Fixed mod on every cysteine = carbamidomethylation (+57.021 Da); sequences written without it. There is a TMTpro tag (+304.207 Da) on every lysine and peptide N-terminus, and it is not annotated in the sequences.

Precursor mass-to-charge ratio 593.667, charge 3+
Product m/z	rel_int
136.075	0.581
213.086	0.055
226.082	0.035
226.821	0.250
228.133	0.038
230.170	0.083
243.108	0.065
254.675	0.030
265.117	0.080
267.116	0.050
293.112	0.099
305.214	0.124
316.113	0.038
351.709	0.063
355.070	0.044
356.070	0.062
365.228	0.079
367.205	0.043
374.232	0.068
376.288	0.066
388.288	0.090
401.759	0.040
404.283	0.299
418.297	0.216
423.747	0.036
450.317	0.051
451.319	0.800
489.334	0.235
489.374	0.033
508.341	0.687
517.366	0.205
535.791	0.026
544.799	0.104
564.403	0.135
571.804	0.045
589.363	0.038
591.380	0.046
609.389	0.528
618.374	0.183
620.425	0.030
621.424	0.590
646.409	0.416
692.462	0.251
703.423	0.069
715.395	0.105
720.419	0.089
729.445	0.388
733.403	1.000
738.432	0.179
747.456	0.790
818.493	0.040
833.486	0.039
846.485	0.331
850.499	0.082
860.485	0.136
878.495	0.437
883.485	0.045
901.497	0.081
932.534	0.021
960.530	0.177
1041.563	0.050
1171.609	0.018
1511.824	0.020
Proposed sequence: VIETMYETGK (99%)
Calculated monoisotopic mass: 1777.9781 Da | Intensity explained: 56% | Bond coverage: 9 of 9 | Order not shown by the fragments: none
Peak annotations:
mz,ion
136.075,Imm-Y
254.675,y2^2
265.117,internal-YE-CO
293.112,internal-YE
305.214,tag ion
376.288,a1
404.283,b1
451.319,y1
489.374,a2
508.341,y2
517.366,b2
591.380,y3-H2O
609.389,y3
646.409,b3
720.419,y4-H2O
729.445,b4-H2O
738.432,y4
747.456,b4
850.499,a5
860.485,b5-H2O
878.495,b5
883.485,y5-H2O
901.497,y5
1041.563,b6

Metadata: Digest: trypsin. Recorded on Orbitrap Fusion Lumos.